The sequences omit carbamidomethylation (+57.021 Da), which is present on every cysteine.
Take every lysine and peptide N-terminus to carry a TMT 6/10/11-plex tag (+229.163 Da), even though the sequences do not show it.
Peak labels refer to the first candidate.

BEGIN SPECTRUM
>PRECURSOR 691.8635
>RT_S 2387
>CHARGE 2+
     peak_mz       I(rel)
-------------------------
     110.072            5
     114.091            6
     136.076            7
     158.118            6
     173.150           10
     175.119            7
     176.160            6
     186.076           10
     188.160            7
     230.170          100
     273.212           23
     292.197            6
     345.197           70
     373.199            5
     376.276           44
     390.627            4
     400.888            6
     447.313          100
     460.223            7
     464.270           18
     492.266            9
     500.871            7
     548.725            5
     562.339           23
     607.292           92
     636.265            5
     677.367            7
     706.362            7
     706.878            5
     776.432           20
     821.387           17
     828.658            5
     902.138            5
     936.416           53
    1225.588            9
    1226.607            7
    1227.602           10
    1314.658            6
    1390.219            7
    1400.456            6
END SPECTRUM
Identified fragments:
230.170  cleaved tag
447.313  y2
607.292  b3
345.197  b1
936.416  b6
376.276  y1
562.339  y3
776.432  y5
464.270  a2
821.387  b5
492.266  b2
677.367  y4
706.362  b4
Rank 1: DFDVDDAK, probability 99%
Elemental formula: C55[13C]8H97N11[15N]2O21; Theoretical neutral mass: 1381.7131 Da; Intensity explained: 75%; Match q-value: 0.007; From protein: Aspartyl/asparaginyl beta-hydroxylase (Asph, Q8BSY0); Location: 106-113; Taxon: Mus musculus

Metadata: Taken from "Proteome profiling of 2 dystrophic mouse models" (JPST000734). The origin of the sample is Mus musculus. The sample: strain: C57BL/6 background; material: tibialis anterior muscle; health: mixed: healthy and Duchenne muscular dystrophy models; time: 16 weeks of age; multiplexed genotypes: wild type, mdx, mdx52 (3 mice each); fraction: IEF fraction 06. For digestion, trypsin was used. The fragmentation method was HCD, and the measurements were made on Q Exactive.